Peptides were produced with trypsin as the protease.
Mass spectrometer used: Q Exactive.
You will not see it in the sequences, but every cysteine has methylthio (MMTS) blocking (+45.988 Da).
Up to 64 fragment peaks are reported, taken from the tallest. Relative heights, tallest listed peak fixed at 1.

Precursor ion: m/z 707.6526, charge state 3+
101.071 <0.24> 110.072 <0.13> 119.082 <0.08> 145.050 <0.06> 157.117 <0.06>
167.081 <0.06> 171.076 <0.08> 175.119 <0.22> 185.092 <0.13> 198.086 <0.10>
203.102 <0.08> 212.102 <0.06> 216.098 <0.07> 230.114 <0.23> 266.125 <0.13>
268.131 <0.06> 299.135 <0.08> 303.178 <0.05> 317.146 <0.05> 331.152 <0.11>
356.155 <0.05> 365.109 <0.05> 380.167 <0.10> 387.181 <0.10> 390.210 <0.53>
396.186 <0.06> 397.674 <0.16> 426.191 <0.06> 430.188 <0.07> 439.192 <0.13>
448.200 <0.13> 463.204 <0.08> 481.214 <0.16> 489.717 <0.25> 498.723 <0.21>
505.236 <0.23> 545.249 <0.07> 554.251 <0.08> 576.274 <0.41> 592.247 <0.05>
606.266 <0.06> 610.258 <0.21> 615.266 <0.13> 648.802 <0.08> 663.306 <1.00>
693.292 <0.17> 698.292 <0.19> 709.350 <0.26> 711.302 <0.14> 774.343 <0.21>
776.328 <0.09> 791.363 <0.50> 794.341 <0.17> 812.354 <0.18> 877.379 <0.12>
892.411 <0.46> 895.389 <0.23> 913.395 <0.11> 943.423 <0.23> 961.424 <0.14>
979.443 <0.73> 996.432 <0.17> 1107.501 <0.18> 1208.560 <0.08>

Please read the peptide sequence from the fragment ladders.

Neutral precursor mass: 2119.936 Da, from m/z 707.6526 at charge 3+.

y series, read from the C-terminus, starting from water plus a proton (19.018):
y1 175.119: +156.101 = R
y 390.210: +215.091 = a gap that fits N + T, or Q + S (order open)
y 505.236: +115.026 = D
y 576.274: +71.038 = A
y 663.306: +87.032 = S
y 791.363: +128.057 = Q
y 892.411: +101.048 = T
y 979.443: +87.032 = S
y 1107.501: +128.058 = Q
y 1208.560: +101.059 = T
From the last y ion up to MH+: 912.38 = a gap that this step does not resolve

The b ions, taken from the N-terminus, build up from a proton (1.007):
b 266.125: +265.118 = a gap that fits H + Q (order open)
b 380.167: +114.042 = N
b 481.214: +101.047 = T
b 610.258: +129.044 = E
b 711.302: +101.044 = T
b 812.354: +101.052 = T
b 913.395: +101.041 = T

Reading, N- to C-terminus: (265.118 Da)NTETTTTQSTQSAD(215.091 Da)R (unresolved stretches are given as masses).

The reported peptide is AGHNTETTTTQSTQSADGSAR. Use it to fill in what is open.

265.118 = AGH (calculated 265.117)
215.091 = GSA (calculated 215.091)
Total: 2119.937 Da calculated, 2119.936 Da from the precursor.

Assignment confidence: secure, 99%
Fragment ions: 101.07: a2, 110.07: imm(H), 175.12: y1, 185.09: internal TT-H2O, 198.09: internal NT-H2O, 203.10: internal TT, 212.10: internal TQ-H2O, 216.10: internal NT, 230.11: internal TQ, 266.13: b3, 299.14: internal TQS-H2O, 317.15: internal TQS, 356.16: b7^2+, 380.17: b4, 387.18: y8-H2O^2+, 390.21: y4, 396.19: y8^2+, 397.67: b8-H2O^2+, 448.20: b9-H2O^2+, 463.20: b5-H2O, 481.21: b5, 498.72: b10-H2O^2+, 505.24: y5, 545.25: y11-H2O^2+, 554.25: y11^2+, 576.27: y6, 592.25: b6-H2O, 606.27: b12-H2O^2+, 610.26: b6, 615.27: b12^2+, 663.31: y7, 693.29: b7-H2O, 711.30: b7, 774.34: y8-NH3, 791.36: y8, 794.34: b8-H2O, 812.35: b8, 892.41: y9, 895.39: b9-H2O, 913.40: b9, 961.42: y10-H2O, 979.44: y10, 996.43: b10-H2O, 1107.50: y11, 1208.56: y12